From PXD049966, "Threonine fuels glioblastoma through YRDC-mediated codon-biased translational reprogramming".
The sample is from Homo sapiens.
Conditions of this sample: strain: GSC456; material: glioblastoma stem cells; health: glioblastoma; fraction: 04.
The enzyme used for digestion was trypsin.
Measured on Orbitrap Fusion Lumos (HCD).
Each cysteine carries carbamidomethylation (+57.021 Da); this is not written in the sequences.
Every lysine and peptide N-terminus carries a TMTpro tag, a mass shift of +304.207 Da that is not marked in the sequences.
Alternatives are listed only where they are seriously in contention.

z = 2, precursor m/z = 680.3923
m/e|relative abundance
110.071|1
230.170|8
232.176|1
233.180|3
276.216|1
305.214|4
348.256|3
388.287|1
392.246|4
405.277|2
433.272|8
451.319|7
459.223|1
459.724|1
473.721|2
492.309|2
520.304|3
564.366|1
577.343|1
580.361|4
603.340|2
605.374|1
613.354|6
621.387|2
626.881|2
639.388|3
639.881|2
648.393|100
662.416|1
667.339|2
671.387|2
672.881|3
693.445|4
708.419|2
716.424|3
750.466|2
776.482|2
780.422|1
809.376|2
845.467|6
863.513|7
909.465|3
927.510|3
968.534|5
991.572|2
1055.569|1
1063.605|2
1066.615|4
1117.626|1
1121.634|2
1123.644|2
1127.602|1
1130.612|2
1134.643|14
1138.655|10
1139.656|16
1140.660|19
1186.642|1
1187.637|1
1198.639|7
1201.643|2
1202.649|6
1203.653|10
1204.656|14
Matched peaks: 451.319 is y1 +K, 564.366 is y2 +P[Oxidation], 621.387 is y3 +G, 708.419 is y4 +S, 968.534 is y6 +PY, 392.246 is b1 +S, 909.465 is b6, 671.387 is parent-H2O^2+, 305.214 is intact tag
Proposed sequence: SPYSGP[Oxidation]K, toss-up
Neutral mass: 1358.770 Da